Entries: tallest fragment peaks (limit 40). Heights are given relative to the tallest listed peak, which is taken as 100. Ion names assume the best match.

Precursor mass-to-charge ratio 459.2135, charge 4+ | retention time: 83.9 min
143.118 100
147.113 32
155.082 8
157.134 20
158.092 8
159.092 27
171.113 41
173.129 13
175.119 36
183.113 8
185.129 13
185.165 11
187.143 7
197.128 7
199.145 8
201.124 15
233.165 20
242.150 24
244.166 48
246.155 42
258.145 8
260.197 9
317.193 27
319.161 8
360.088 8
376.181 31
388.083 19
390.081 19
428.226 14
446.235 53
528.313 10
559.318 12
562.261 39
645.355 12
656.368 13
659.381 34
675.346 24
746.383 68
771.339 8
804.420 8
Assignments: y1 +K = 147.11; y2 +P = 244.17; b5 = 771.34; imm. W = 159.09
Assignment: HFHYWFVESQNDPK (60%) or none of these (40%)
Measured neutral mass: 1832.825 Da

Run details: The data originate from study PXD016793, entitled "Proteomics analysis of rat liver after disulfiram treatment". The sample was taken from Rattus norvegicus. Recorded for this sample: strain: Sprague-Dawley; material: liver; treatment: disulfiram; dose: 100 mg/kg body weight; medium: standard diet; time: 12 weeks. The protein sample was treated with trypsin for digestion. Spectra from Q Exactive, fragmentation method HCD.